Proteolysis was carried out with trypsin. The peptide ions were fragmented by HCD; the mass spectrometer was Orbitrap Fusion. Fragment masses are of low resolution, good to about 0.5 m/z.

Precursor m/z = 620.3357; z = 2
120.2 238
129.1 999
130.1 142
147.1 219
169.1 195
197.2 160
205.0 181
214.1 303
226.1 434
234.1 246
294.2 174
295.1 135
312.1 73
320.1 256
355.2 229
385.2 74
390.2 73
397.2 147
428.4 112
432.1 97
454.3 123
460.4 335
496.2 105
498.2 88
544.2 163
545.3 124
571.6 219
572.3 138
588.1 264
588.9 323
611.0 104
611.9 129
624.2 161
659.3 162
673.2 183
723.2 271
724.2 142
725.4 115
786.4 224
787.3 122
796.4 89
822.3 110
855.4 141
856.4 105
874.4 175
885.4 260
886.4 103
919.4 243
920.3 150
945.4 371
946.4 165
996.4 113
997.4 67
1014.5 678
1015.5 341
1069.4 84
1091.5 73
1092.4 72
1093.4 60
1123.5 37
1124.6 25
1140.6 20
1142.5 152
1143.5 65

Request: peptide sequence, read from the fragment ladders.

The precursor ion (m/z 620.3357, charge 2+) has a neutral mass of 1238.657 Da.

y-ion ladder, read starting at the C-terminus, from H2O plus a proton (19.018):
y1 147.1: +128.1 = K/Q
y2 234.1: +87.0 = S
y3 397.2: +163.1 = Y
y4 544.2: +147.0 = F
y5 673.2: +129.0 = E
y6 786.4: +113.2 = L/I
y7 885.4: +99.0 = V
y8 1014.5: +129.1 = E
y9 1142.5: +128.0 = K/Q
Going from the last y ion to the whole peptide (MH+): 97.2 = P

b fragments, read from the N-terminus, starting with one proton (1.007):
b2 226.1: +225.1 = a mass that would fit K/Q + P
b3 355.2: +129.1 = E
b4 454.3: +99.1 = V

The peptide in the match is PKEVIEFYSK, at 1238.655 Da by calculation. The masses do not tell L from I or K from Q, so that choice is not read from the ladders.

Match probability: 99%
Ion assignments: {"120.2": "imm(F)", "129.1": "y1-H2O", "147.1": "y1", "226.1": "b2", "234.1": "y2", "355.2": "b3", "397.2": "y3", "454.3": "b4", "544.2": "y4", "673.2": "y5", "786.4": "y6", "787.3": "y6 M+1", "885.4": "y7", "886.4": "y7 M+1", "1014.5": "y8", "1015.5": "y8 M+1", "1142.5": "y9", "1143.5": "y9 M+1"}